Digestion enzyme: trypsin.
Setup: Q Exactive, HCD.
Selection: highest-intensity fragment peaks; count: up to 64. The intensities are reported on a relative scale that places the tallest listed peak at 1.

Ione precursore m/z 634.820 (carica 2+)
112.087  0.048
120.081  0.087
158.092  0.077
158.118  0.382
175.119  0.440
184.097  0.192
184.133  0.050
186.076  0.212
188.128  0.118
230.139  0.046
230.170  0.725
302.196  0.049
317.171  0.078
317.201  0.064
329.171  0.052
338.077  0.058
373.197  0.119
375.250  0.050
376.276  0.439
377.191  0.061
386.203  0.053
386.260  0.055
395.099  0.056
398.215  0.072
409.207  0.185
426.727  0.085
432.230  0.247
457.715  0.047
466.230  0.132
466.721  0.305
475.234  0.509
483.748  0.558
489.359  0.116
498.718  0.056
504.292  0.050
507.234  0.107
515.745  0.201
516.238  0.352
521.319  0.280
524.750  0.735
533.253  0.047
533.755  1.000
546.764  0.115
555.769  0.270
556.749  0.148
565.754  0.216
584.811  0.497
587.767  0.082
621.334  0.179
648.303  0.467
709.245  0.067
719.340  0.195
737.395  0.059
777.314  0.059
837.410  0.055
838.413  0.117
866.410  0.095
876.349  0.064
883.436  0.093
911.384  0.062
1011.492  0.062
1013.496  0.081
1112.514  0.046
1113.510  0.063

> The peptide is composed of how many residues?
Residue count: 8.

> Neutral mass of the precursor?
The expression (m/z − 1.00728) × 2 evaluates to 1267.625 Da.

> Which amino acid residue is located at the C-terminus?
It is arginine (R).

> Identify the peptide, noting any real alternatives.
1. [TMT6plex]-SDTDAFK[Succinyl]R - fairly confident

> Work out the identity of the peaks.
112.087	Imm-R-17
120.081	Imm-F
158.092	y1-17
175.119	y1
230.170	tag ion
317.201	b1
386.203	y2-17
432.230	b2
621.334	y4
648.303	b4
719.340	b5
837.410	y6
838.413	a6
866.410	b6